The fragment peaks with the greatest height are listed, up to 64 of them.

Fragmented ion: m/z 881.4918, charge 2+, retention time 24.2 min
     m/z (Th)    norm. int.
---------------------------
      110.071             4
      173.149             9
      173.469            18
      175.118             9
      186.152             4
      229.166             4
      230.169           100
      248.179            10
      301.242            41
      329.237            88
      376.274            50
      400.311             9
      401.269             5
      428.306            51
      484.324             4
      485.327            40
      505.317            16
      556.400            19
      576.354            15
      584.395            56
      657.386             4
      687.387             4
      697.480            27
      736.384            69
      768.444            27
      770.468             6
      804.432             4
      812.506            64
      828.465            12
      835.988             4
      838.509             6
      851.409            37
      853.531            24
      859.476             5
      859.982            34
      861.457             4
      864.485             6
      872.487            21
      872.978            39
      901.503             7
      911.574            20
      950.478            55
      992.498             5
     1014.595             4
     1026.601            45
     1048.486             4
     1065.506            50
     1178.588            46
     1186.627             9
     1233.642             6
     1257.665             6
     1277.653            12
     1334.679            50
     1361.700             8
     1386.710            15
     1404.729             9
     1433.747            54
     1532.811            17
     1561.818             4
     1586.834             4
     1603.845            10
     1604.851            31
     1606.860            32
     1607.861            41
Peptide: (+229.16)-VVGVIDVDC(+57.02)AEK(+229.16)
Probability correct: 99%
PTMs: a TMT 6/10/11-plex tag on the N-terminus, carbamidomethylation on C9 and a TMT 6/10/11-plex tag on K12
Explained intensity: 74%
Bond coverage: 11 of 11
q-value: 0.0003
Protein match: GAF domain-containing protein (CTHT_0052430, G0SDN7)
Residues: 154-165
Taxon: Chaetomium thermophilum
Observed mass: 1760.969 Da
Order not shown by the fragments: none
Matched peaks: 230.169 = intact tag; 301.242 = a1; 329.237 = b1; 376.274 = y1; 400.311 = a2; 428.306 = b2; 485.327 = b3; 505.317 = y2; 556.400 = a4; 576.354 = y3; 584.395 = b4; 697.480 = b5; 736.384 = y4; 812.506 = b6; 851.409 = y5; 872.487 = precursor-H2O²⁺; 872.978 = precursor-NH3²⁺; 911.574 = b7; 950.478 = y6; 1026.601 = b8; 1048.486 = y7-NH3; 1065.506 = y7; 1178.588 = y8; 1186.627 = b9; 1257.665 = b10; 1277.653 = y9; 1334.679 = y10; 1386.710 = b11; 1433.747 = y11

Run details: Taxonomy: Thermochaetoides thermophila. Recorded for this sample: strain: CGMCC 3.17990; material: mycelium; medium: CCM medium; time: 3 days growth; temperature: 30, 50 and 55 °C mixed in one TMT set; fraction: 11. Digested with trypsin. The mass spectrometer used was Q Exactive Plus, with HCD as the fragmentation method.